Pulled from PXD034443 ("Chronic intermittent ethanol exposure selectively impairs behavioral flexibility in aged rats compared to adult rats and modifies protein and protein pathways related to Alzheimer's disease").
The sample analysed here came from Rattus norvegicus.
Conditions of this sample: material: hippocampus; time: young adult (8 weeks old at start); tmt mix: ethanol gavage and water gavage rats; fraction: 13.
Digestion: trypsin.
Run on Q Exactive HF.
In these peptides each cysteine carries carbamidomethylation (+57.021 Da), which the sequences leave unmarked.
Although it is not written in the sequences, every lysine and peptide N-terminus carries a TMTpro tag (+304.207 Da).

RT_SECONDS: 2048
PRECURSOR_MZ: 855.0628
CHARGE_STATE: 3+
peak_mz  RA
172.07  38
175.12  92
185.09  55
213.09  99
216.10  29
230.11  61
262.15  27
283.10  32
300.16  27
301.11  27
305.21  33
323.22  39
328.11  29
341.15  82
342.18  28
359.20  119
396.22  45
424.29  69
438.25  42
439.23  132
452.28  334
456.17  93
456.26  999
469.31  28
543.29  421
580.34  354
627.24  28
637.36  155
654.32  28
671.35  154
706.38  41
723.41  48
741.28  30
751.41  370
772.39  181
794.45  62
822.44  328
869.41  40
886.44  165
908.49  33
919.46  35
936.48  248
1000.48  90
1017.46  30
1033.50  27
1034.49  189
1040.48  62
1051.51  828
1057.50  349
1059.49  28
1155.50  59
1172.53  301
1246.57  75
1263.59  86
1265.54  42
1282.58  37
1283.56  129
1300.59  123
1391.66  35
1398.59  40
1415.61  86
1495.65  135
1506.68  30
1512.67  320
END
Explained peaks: 175.12 (y1 +R), 262.15 (y2 +S), 359.20 (y3 +P), 456.26 (y4 +P), 543.29 (y5 +S), 671.35 (y6 +Q), 772.39 (y7 +T), 886.44 (y8 +N), 1000.48 (y9 +N), 1057.50 (y10 +G), 1172.53 (y11 +N(deam)), 1300.59 (y12 +Q), 1415.61 (y13 +D), 1512.67 (y14 +P), 452.28 (b1 +F), 580.34 (b2 +Q), 637.36 (b3 +G), 751.41 (b4 +N), 822.44 (b5 +A), 936.48 (b6 +N), 1051.51 (b7 +D), 1263.59 (b9 +PD), 1391.66 (b10 +Q), 1506.68 (b11 +N(deam)), 342.18 (y3-17), 438.25 (y4-18), 439.23 (y4-17), 654.32 (y6-17), 869.41 (y8-17), 1040.48 (y10-17), 1155.50 (y11-17), 1282.58 (y12-18), 1283.56 (y12-17), 1398.59 (y13-17), 1495.65 (y14-17), 919.46 (b6-17), 1033.50 (b7-18), 1034.49 (b7-17), 1246.57 (b9-17), 424.29 (a1), 723.41 (a4), 794.45 (a5), 908.49 (a6), 172.07 (GN internal), 185.09 (SP internal), 213.09 (DP internal), 216.10 (NT internal), 230.11 (TQ internal), 301.11 (AND internal), 328.11 (DPD internal), 341.15 (PDQ internal), 456.17 (DPDQ internal), 627.24 (PDQN(deam)GN internal), 305.21 (tag ion)
Suggested sequence: FQGNANDPDQN(deam)GNNTQSPPSR
Match confidence: almost certain
Chemical formula: C98[13C]7H160N32[15N]2O41 | Calculated monoisotopic mass: 2562.1656 Da | Mass error: +0.4 ppm | Share of listed intensity explained: 96% | Cleavages seen: 20 of 20 | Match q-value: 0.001 | Organism: Rattus norvegicus